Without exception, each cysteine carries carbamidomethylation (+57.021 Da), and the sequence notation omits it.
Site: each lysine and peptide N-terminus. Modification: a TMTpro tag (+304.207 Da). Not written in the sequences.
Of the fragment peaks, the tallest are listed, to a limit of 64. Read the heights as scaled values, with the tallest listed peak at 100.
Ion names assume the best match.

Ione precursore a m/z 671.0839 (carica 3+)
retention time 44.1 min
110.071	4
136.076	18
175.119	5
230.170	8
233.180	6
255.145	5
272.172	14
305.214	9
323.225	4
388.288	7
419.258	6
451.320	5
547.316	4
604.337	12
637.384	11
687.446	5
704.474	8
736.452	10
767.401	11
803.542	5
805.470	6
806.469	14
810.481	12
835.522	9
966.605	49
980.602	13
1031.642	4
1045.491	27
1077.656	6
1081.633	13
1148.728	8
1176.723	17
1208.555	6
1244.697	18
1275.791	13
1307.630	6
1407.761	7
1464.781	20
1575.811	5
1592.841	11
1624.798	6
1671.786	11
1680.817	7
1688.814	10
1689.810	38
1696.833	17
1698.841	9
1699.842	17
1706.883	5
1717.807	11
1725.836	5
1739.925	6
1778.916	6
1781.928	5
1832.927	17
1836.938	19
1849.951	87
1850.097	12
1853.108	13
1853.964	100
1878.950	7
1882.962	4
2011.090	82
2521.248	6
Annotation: 451.320 [y1+]; 637.384 [y3+]; 736.452 [y4+]; 835.522 [y5+]; 1031.642 [y7+]; 980.602 [b3+]; 1077.656 [b4+]; 1176.723 [b5+]; 1275.791 [b6+]; 1148.728 [a5+]; 305.214 [whole tag]
Best hit: KENPVVVGEK, 90%
Modifications: only the fixed ones
Molecular formula: C72[13C]21H158N16[15N]6O25
Calculated mass: 2010.2295 Da
Precursor mass error: +0.2 ppm
Backbone bonds with an ion: 6 of 9
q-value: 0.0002
Precursor neutral mass: 2010.230 Da
Likely co-fragmented peptide: NQGYYDYVKPR (3+, m/z 671.03): 175.119 [y1+]; 272.172 [y2+]; 547.316 [b2+]; 604.337 [b3+]; 704.474 [y3+]; 767.401 [b4+]; 803.542 [y4+]; 966.605 [y5+]; 1045.491 [b6+]; 1081.633 [y6+]; 1208.555 [b7+]; 1244.697 [y7+]; 1307.630 [b8+]; 1407.761 [y8+]; 1464.781 [y9+]; 1592.841 [y10+]; 1739.925 [b9+]

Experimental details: The sample is from Rattus norvegicus. Sample details: material: hippocampus; time: aged (70 weeks old at start); tmt mix: ethanol gavage and water gavage rats; fraction: 7. Protease used: trypsin. Spectra were acquired on Q Exactive HF.